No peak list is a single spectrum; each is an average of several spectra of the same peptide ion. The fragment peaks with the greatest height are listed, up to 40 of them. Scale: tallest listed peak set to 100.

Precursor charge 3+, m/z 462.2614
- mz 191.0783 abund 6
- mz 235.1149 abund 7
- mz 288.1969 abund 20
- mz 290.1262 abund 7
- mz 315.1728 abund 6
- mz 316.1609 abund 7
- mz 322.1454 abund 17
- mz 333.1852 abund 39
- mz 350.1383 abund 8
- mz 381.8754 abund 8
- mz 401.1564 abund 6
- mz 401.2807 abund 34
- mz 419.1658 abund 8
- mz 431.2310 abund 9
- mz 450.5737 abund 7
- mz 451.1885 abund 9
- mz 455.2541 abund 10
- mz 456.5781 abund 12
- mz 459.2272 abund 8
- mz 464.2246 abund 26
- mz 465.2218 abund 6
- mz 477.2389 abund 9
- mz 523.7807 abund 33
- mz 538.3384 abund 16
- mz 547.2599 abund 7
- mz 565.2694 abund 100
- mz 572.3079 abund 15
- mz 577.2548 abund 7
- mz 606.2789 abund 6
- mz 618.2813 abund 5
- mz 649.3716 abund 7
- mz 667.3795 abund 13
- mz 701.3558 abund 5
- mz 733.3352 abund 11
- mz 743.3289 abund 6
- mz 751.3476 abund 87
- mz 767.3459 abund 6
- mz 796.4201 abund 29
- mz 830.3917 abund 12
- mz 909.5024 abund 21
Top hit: QIPHLEEHLLR (99%)
Monoisotopic mass: 1383.7623 Da; Explained intensity: 40%; Protein: DNA-directed RNA polymerase subunit beta (rpoB, P16023); Position in protein: 717-727; Protein's organism: Zea mays
What each peak is: 288.20 is y2, 381.88 is y9 3+, 401.28 is y3, 455.25 is y7 2+, 456.58 is prec-NH3 3+, 459.23 is b4-NH3, 477.24 is PHLE internal, 523.78 is y8 2+, 538.34 is y4, 572.31 is y9 2+, 606.28 is PHLEE internal, 649.37 is y5-H2O, 667.38 is y5, 701.36 is b6-NH3, 743.33 is PHLEEH internal, 796.42 is y6, 830.39 is b7-NH3, 909.50 is y7

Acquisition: This sample is of Zea mays origin. Fragmentation was done with CID.